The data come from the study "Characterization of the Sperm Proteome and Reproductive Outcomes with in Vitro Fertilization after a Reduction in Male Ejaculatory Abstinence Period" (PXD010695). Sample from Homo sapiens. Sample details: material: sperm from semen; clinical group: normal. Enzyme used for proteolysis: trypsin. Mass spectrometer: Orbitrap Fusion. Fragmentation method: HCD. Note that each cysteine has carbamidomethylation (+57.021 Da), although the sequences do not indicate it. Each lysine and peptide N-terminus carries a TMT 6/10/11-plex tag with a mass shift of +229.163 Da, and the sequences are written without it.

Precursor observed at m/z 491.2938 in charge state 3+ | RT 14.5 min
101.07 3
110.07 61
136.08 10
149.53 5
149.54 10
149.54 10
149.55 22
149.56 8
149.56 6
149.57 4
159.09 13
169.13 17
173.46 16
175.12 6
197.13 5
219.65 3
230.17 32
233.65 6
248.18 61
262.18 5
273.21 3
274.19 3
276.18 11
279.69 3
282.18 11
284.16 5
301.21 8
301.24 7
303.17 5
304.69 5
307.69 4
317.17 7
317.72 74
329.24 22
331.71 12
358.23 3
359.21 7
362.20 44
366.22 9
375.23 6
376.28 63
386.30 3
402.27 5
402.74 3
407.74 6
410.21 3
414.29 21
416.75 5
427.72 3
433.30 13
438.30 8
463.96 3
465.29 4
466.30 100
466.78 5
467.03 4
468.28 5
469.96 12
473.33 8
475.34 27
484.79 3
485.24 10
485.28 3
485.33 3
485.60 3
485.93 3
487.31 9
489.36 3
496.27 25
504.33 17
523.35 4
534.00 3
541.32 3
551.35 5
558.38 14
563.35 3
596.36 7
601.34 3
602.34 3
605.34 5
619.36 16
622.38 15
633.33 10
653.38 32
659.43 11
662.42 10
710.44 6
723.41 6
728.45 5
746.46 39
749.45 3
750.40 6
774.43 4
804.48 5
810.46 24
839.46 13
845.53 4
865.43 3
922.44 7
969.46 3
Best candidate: VHPVSTM[Oxidation]VK (0.99)
Molecular formula: C60[13C]8H116N14[15N]2O17S | Error: -2.6 ppm | Bonds covered: 8 of 8 | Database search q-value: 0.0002 | Order taken from the database: none
Matched peaks: H immonium 110.07, tag ion 230.17, b2 2+ 233.65, b3 2+ 282.18, internal-PVS 284.16, a1 301.24, b1 329.24, b4 2+ 331.71, b5-H2O 2+ 366.22, b5 2+ 375.23, y1 376.28, b6-H2O 2+ 416.75, a2 438.30, b2 466.30, p-CH4SO 3+ 469.96, y2 475.34, y3-CH4SO 558.38, b3 563.35, y3 622.38, y4-CH4SO 659.43, b4 662.42, y5-CH4SO 746.46, b5 749.45, y5 810.46, y6-CH4SO 845.53